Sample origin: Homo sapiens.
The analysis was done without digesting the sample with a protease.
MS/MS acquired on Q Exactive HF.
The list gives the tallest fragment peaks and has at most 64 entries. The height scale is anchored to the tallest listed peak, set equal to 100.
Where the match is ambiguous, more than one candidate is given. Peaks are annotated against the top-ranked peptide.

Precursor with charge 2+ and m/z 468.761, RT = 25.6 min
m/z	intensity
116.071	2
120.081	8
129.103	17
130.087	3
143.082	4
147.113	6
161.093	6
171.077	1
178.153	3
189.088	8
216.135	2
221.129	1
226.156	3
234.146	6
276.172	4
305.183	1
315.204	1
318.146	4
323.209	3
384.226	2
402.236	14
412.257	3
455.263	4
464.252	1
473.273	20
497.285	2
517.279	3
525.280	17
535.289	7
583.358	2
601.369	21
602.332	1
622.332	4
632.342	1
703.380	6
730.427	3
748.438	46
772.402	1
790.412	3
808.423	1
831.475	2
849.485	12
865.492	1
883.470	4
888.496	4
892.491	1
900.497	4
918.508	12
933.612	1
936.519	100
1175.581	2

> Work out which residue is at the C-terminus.
K = lysine.

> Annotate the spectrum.
y1 +K = 147.11 | y2 +S = 234.15 | y3 +A = 305.18 | y4 +P = 402.24 | y5 +A = 473.27 | y6 +K = 601.37 | y7 +F = 748.44 | y8 +T = 849.49 | b2 +ST = 189.09 | b4 +FK = 464.25 | b5 +A = 535.29 | b6 +P = 632.34 | b7 +A = 703.38 | b8 +S = 790.41 | y1-H2O = 129.10 | y1-NH3 = 130.09 | y2-H2O = 216.14 | y4-H2O = 384.23 | y5-H2O = 455.26 | y6-H2O = 583.36 | y7-H2O = 730.43 | y8-H2O = 831.48 | b2-H2O = 171.08 | b3-H2O = 318.15 | b5-H2O = 517.28 | b8-H2O = 772.40 | a2 = 161.09 | precursor = 936.52 | internal-FK = 276.17 | Imm-F = 120.08

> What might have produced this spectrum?
STFKAPASK - very high

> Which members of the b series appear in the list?
b2, b4, b5, b6, b7 and b8.

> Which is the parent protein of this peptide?
BAR/IMD domain-containing adapter protein 2-like 1 (BAIAP2L1, Q9UHR4), residues 460 to 468.

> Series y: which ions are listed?
y1, y2, y3, y4, y5, y6, y7 and y8.

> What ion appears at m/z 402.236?
mz=402.236; ion=y4; description=the last 4 residues (PASK), charge 1+